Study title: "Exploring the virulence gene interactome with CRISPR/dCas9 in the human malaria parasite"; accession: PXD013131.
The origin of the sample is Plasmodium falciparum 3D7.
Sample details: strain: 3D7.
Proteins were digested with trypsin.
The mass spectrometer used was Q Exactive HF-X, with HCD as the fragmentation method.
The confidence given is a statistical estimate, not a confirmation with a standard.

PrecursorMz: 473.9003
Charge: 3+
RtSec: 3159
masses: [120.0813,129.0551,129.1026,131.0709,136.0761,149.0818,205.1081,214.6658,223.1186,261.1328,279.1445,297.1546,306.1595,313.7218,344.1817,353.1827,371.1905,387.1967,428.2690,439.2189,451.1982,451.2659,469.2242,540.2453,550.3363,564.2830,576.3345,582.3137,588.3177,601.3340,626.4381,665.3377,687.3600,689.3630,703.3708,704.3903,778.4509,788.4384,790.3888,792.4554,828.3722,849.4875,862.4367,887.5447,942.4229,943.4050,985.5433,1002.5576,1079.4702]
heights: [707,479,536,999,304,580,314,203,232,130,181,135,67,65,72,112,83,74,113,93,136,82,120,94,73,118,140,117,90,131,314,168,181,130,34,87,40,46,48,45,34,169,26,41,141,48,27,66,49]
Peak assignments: 136.0761 -> immonium Y | 306.1595 -> y2 | 353.1827 -> b6-H2O^2 | 469.2242 -> y3 | 540.2453 -> y8^2 | 582.3137 -> y4 | 828.3722 -> y6 | 942.4229 -> y7 | 1079.4702 -> y8
Top hit: INIHNMDLYMR
Conf.: 90%
Modified residues: none
Calculated monoisotopic mass: 1418.6799 Da
Cleavages seen: 6 of 10
Source protein: DNA mismatch repair protein MSH2, putative (PF3D7_1427500, Q8ILI9)
Residues: 155-165
Protein's organism: Plasmodium falciparum
Measured neutral mass: 1418.679 Da
Order not shown by the fragments: I1-I3, M6-D7, M10-R11